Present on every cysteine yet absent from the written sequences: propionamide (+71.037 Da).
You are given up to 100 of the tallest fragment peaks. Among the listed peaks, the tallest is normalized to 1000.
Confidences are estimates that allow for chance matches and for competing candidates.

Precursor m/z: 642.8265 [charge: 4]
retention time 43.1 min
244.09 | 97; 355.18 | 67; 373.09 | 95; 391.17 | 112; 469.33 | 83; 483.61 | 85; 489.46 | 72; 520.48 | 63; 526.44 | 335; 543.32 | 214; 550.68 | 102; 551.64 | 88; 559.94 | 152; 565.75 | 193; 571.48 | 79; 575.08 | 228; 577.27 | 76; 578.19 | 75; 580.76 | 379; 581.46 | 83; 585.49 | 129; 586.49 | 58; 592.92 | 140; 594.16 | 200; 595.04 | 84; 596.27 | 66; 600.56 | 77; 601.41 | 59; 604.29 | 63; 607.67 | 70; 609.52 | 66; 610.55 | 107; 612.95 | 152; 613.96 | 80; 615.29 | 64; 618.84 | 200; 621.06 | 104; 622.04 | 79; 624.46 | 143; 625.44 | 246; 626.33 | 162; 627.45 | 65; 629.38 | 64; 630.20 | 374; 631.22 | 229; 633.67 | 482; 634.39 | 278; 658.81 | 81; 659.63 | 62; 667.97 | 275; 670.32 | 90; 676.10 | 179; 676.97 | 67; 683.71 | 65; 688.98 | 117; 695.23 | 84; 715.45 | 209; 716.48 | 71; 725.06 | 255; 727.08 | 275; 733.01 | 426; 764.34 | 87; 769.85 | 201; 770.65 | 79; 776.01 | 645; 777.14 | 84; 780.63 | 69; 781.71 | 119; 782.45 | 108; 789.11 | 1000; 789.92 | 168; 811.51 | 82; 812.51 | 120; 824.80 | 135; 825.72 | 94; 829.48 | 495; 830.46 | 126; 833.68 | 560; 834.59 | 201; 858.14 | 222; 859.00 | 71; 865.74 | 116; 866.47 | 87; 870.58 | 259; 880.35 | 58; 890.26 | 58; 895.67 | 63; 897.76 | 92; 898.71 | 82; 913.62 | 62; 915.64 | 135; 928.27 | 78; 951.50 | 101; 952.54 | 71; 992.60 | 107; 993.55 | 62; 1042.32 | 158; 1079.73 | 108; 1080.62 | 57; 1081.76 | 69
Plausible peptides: {"NRKPAQEIYSFNQYNATGLEPK": 0.99}
Molecular formula: C114H174N32O36; Explained intensity: 36%; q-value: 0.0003
Ion assignments:
  789.11 b13^2+
  776.01 b20^3+
  829.48 y8
  733.01 b19^3+
  580.76 b14^3+
  526.44 b13^3+
  667.97 b11^2+
  870.58 b14^2+
  725.06 b12^2+
  543.32 y5
  715.45 y7
  1042.32 b18^2+
  830.46 y8 isotope
  992.60 y9
  244.09 y2
  373.09 y3
  695.23 b6 or b18^3+
  469.33 b8^2+ or y4-NH3
  811.51 y8-H2O
  716.48 y7 isotope
  355.18 y3-H2O
  993.55 y9 isotope

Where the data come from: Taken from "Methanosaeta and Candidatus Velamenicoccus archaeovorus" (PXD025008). Recorded for this sample: run type: fraction series; organism: Methanosaeta and Candidatus Velamenicoccus archaeovorus (enrichment culture); material: cells; medium: methanogenic medium with limonene as carbon source; extract: 10 000 S pellet (10kS cells); fraction: gel slice 10. Proteins were subjected to digestion with trypsin. Instrument: LTQ Orbitrap Velos, CID. The fragment scans are low resolution (about ±0.5 m/z).